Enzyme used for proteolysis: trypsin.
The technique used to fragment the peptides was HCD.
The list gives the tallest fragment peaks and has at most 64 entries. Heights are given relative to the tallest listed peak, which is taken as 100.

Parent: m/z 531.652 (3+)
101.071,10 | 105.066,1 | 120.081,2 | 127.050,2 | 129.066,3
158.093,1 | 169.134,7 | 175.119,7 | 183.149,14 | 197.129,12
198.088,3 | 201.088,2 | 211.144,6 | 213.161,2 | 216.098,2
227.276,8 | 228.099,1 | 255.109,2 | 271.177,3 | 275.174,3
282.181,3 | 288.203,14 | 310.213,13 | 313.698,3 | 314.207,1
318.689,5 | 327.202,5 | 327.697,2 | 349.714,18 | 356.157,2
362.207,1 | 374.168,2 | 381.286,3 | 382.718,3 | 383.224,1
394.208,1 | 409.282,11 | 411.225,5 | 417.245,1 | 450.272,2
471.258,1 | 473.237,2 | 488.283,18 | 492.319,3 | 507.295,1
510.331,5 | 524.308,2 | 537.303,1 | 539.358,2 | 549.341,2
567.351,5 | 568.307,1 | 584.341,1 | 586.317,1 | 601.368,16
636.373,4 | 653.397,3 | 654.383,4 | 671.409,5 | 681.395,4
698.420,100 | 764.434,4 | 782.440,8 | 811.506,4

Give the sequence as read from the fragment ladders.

With m/z 531.652 and charge 3+, the precursor has a neutral mass of 1591.934 Da.

Here is the y series, read from the C-terminus and starting from water plus a proton (19.018):
y1 175.119: +156.101 = R
y2 288.203: +113.084 = L/I
y3 417.245: +129.042 = E
y4 488.283: +71.038 = A
y5 601.368: +113.085 = L/I
y6 698.420: +97.052 = P
y7 811.506: +113.086 = L/I
MH+ minus the last y ion: 781.44 = a stretch that the mass alone does not identify

b series, N-terminal end first, starting from the mass of a proton (1.007):
b2 197.129: +196.122 = a gap that fits P + V (order open)
b3 310.213: +113.084 = L/I
b4 409.282: +99.069 = V
b5 510.331: +101.049 = T
b6 567.351: +57.020 = G
b7 654.383: +87.032 = S
b8 782.440: +128.057 = Q

What the steps support is {196.122}LVTGSQLPLAELR; they leave the rest open. I and L are not distinguished.

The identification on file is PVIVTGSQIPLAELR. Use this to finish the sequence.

- PV: calculated 196.121, observed 196.122
Total: 1591.930 Da calculated, 1591.934 Da from the precursor.

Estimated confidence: 99%
Peaks accounted for:
Imm-Q	101.071
y1-NH3	158.093
a2	169.134
y1	175.119
int. IP-CO	183.149
b2	197.129
int. SQ-H2O	198.088
int. AE	201.088
int. IP	211.144
int. VI	213.161
int. SQ	216.098
y2-NH3	271.177
int. PLA	282.181
y2	288.203
b3	310.213
int. IVT	314.207
y6^2	349.714
int. TGSQ	374.168
a4	381.286
b4	409.282
int. PLAE	411.225
y3	417.245
y4-NH3	471.258
y4	488.283
b5-H2O	492.319
b5	510.331
int. PLAEL	524.308
a6	539.358
b6-H2O	549.341
b6	567.351
y5-NH3	584.341
y5	601.368
b7-H2O	636.373
b7	654.383
y6-NH3	681.395
y6	698.420
b8-H2O	764.434
b8	782.440
y7	811.506